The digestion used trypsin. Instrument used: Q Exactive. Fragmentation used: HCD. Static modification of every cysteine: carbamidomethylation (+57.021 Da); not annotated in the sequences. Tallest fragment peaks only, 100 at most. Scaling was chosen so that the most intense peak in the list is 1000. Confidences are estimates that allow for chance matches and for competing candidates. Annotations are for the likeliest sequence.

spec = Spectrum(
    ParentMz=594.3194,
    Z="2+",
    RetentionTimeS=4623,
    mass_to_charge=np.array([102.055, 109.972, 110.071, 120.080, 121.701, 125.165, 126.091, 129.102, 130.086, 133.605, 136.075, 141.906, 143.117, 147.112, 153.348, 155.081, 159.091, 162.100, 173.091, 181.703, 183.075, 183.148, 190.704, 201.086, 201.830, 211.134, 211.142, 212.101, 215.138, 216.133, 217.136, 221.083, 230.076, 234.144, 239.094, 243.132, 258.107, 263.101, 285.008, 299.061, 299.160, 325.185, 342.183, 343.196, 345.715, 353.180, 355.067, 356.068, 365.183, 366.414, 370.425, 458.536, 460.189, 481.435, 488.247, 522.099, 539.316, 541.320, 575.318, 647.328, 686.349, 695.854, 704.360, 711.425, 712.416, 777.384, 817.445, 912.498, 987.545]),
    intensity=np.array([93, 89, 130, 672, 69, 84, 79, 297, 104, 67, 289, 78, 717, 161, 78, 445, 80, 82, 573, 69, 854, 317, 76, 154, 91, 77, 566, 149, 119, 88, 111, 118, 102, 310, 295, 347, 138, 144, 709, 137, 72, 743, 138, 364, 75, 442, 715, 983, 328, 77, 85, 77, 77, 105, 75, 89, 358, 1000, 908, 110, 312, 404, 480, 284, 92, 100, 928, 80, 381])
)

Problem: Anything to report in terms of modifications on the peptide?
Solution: No, there is none to report.

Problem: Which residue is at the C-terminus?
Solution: Lysine [K].

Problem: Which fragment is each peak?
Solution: 147.112 = y1 +K; 234.144 = y2 +S; 365.183 = y3 +M; 575.318 = y5 +PL; 704.360 = y6 +E; 817.445 = y7 +L; 987.545 = y9 +GI; 201.086 = b2 +EA; 258.107 = b3 +G; 129.102 = y1-H2O; 130.086 = y1-NH3; 216.133 = y2-H2O; 686.349 = y6-H2O; 183.075 = b2-H2O; 353.180 = b4-H2O; 102.055 = a1; 173.091 = a2; 342.183 = int PLM

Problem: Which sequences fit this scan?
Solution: EAGILEPLMSK - 0.99

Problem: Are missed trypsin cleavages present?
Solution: Missed cleavages: none.